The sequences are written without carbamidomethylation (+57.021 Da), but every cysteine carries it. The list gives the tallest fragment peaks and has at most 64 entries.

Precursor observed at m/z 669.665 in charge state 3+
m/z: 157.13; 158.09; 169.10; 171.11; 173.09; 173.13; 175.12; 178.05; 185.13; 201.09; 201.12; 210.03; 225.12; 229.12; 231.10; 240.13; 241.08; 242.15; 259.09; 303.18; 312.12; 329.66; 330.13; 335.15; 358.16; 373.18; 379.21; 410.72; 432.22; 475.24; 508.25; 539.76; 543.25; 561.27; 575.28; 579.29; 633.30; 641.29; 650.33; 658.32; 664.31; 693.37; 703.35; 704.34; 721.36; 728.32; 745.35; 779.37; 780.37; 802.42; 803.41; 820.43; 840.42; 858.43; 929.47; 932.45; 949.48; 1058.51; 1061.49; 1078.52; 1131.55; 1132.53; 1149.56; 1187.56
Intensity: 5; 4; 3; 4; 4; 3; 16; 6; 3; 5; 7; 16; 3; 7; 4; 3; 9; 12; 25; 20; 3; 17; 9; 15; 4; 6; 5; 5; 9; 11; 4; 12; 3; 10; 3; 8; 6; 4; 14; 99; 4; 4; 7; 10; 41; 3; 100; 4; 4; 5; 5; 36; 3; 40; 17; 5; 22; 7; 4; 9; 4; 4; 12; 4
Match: QLHEAAAVEEALSPEEQR
Confidence: near certain, 99%
Chemical formula: C84H135N25O32; Calculated monoisotopic mass: 2005.9705 Da; Explained intensity: 92%; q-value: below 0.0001; Source protein: Uncharacterized protein (LtaPh_3543600, A0A640KT76); Organism: Leishmania tarentolae; Residues the ladder does not order: Q1-L2
Interpreted peaks:
745.35  y6
658.32  y5
721.36  b7
858.43  y7
820.43  b8
259.09  int EE
949.48  b9
303.18  y2
929.47  y8
329.66  y5^2+
175.12  y1
650.33  b6
242.15  b2
539.76  b10^2+
1149.56  b11
475.24  b9^2+
704.34  b7-NH3
561.27  y4
241.08  int EE-H2O
330.13  int EEA
432.22  y3
1078.52  b10
579.29  b5
201.12  int LS
1058.51  y9
703.35  b7-H2O
633.30  b6-NH3
373.18  y6^2+
157.13  int AL-CO
803.41  b8-NH3
932.45  b9-NH3
410.72  b8^2+
201.09  int EA
379.21  b3
802.42  b8-H2O
693.37  a7
158.09  y1-NH3
171.11  int AV
1132.53  b11-NH3
358.16  int VEE
641.29  y5-NH3
508.25  b4
173.09  int EA-CO
1187.56  y10
231.10  int EE-CO
1061.49  b10-NH3
1131.55  b11-H2O
185.13  int AL
840.42  y7-H2O
312.12  int EEA-H2O
543.25  y4-H2O
225.12  b2-NH3
728.32  y6-NH3
575.28  b11^2+
173.13  int LS-CO

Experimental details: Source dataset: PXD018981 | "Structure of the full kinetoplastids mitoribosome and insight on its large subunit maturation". The study covers Leishmania tarentolae and Trypanosoma cruzi cruzi. Proteolysis: trypsin. The spectra come from Q Exactive, and fragmentation was by HCD.